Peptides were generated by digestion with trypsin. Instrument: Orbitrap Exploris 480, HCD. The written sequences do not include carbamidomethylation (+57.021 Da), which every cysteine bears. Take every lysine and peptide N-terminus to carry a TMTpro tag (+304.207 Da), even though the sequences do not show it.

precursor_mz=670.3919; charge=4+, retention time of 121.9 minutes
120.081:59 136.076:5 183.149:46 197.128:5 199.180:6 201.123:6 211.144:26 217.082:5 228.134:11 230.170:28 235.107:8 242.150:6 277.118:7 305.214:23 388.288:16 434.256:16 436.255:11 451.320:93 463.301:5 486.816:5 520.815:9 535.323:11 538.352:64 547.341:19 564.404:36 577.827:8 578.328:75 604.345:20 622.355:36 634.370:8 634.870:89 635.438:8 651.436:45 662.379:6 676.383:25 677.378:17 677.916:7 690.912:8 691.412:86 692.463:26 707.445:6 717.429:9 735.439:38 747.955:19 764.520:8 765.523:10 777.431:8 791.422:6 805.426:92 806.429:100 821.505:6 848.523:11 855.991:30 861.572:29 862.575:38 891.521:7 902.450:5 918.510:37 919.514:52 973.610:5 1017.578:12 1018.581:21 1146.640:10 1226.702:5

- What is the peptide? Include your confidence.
  TSKDDLLLTDFEGALK (firm, 99%)

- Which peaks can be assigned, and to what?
  451.320 y1; 634.870 b6++; 691.412 b7++; 578.328 b5++; 120.081 immonium F; 564.404 y2; 855.991 b10++; 692.463 y4; 305.214 intact tag; 747.955 b8++; 520.815 b4++; 635.438 y3; 821.505 y5; 242.150 int. GAL; 463.301 b3++

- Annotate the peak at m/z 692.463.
  That's y4 at m/z 692.463, in other words the last 4 residues (GALK), charge 1+.

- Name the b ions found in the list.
  b3, b4, b5, b6, b7, b8 and b10.

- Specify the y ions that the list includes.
  y1, y2, y3, y4 and y5.

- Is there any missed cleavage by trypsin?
  Missed cleavages: 1; C-terminal to K3.